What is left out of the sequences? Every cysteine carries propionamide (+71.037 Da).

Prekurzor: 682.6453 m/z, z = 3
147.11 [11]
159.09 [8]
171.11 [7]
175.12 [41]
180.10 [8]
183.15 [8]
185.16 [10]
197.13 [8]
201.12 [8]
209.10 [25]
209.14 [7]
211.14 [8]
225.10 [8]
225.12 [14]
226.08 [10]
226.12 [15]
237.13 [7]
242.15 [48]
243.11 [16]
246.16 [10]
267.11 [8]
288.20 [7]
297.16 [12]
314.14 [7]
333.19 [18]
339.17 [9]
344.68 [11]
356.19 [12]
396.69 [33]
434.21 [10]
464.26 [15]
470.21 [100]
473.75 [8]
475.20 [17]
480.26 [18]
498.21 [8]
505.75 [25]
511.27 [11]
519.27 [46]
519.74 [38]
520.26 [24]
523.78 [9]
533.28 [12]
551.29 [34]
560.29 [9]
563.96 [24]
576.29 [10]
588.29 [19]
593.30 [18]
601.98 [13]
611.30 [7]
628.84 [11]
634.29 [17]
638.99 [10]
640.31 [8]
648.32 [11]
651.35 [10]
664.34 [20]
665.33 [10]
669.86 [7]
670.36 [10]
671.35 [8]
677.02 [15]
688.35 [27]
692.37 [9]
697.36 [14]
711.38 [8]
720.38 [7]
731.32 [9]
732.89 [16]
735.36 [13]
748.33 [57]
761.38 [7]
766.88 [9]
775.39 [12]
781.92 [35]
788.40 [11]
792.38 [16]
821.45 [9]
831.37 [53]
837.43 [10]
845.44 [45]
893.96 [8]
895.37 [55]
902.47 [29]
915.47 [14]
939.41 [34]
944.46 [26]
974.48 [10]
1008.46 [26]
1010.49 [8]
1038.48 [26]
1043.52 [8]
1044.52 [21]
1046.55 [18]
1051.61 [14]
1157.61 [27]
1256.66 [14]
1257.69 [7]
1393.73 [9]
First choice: AHEHIFGM[Oxidation]VLM[Oxidation]NDWSAR, 90%
Elemental formula: C89H132N26O26S2
Explained intensity: 42%
Bonds covered: 14 of 16
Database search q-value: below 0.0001
Assigned peaks: {"159.09": "imm W", "175.12": "y1", "209.10": "b2", "246.16": "y2", "333.19": "y3", "396.69": "b7++", "470.21": "b8++", "475.20": "b4", "519.27": "y4", "519.74": "b9++", "560.29": "a5", "576.29": "b10++", "588.29": "b5", "634.29": "y5", "731.32": "y6-NH3", "735.36": "b6", "748.33": "y6", "792.38": "b7", "831.37": "y7-CH4SO", "895.37": "y7", "939.41": "b8", "944.46": "y8-CH4SO", "974.48": "b9-CH4SO", "1008.46": "y8", "1010.49": "a9", "1038.48": "b9", "1043.52": "y9-CH4SO"}

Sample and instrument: Origin (species): Bos taurus. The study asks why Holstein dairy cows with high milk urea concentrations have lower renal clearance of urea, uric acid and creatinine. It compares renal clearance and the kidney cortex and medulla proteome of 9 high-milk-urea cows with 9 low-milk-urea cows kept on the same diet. Recorded for this sample: strain: German Holstein; material: kidney cortex and medulla; medium: total mixed ration, 15% crude protein. Proteins were digested with trypsin. Recorded on Q Exactive HF.